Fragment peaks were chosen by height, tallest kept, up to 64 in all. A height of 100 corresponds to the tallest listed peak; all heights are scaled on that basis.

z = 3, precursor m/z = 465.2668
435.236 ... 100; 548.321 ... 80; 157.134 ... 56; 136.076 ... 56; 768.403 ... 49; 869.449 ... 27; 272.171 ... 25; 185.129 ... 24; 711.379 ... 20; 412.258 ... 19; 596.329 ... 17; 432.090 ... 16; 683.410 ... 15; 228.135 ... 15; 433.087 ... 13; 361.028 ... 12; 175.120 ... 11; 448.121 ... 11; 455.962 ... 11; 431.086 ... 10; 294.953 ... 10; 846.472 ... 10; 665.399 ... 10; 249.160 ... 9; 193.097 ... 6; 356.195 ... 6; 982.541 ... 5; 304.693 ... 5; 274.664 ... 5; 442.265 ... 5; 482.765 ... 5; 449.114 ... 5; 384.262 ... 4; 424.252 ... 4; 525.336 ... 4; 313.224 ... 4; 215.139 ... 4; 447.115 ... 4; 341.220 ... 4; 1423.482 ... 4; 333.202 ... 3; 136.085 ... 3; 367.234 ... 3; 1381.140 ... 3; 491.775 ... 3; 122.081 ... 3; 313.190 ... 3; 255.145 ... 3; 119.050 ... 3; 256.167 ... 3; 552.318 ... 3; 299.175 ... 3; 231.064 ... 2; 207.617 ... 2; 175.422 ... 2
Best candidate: ALAGVLTGYIYPR
Conf.: 0.99
Other contenders: nothing close
Formula: C66H104N16O17
Precursor error: +1.5 ppm
Intensity explained: 79%
Source protein: Torsin-1A (TOR1A, O14656)
Organism: Homo sapiens
Neutral mass: 1392.779 Da
Peak annotations: Y immonium = 136.076, a2 = 157.134, y1 = 175.120, b2 = 185.129, internal LT = 215.139, internal AGV = 228.135, y2-NH3 = 255.145, b3 = 256.167, y2 = 272.171, y4++ = 274.664, b4 = 313.190, internal LAGV = 341.220, y5++ = 356.195, a5 = 384.262, b5 = 412.258, y3 = 435.236, y8-H2O++ = 482.765, y8++ = 491.775, b6 = 525.336, y4 = 548.321, y11-H2O++ = 596.329, b8-H2O = 665.399, b8 = 683.410, y5 = 711.379, y6 = 768.403, b9 = 846.472, y7 = 869.449, y8 = 982.541

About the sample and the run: The sample was obtained from Homo sapiens. The spectra were recorded with HCD fragmentation.